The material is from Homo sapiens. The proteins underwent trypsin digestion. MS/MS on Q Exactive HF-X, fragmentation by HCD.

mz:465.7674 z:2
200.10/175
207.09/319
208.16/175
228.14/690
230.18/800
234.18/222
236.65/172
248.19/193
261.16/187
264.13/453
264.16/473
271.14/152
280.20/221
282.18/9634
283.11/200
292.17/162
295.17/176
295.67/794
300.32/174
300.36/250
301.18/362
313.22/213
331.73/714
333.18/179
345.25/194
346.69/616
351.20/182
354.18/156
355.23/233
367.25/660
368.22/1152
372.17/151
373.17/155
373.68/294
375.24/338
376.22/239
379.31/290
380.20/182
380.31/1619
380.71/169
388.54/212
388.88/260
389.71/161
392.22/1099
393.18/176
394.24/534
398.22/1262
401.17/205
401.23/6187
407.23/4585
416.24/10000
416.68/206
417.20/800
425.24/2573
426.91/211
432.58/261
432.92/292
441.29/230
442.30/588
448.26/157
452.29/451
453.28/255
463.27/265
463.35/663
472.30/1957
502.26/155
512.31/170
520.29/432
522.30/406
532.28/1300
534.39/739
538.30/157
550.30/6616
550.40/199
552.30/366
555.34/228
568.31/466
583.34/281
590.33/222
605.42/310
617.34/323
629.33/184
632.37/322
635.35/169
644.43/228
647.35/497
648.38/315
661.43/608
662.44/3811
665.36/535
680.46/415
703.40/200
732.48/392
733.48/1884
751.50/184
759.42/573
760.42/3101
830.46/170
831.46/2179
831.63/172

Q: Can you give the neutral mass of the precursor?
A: Neutral mass: 929.520 Da; formula: (m/z − 1.00728) × 2.

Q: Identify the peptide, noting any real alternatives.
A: VAGAAT[+79.9663]PK[+4.0251]K[+4.0251]
Confidence: 0.99

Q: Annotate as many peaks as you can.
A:
380.31: y3
632.37: y5
703.40: y6
760.42: y7
380.71: y7++
831.46: y8
416.24: y8++
228.14: b3
463.35: y4-H3PO4
534.39: y5-H3PO4
605.42: y6-H3PO4
662.44: y7-H3PO4
331.73: y7-H3PO4++
733.48: y8-H3PO4
367.25: y8-H3PO4++
407.23: y8-H2O++
550.30: b7-H3PO4
200.10: int. AGA
230.18: int. PK[+4.0251]
271.14: int. AGAA

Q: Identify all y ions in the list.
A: y3, y5, y6, y7 and y8.

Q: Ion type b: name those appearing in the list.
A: b3.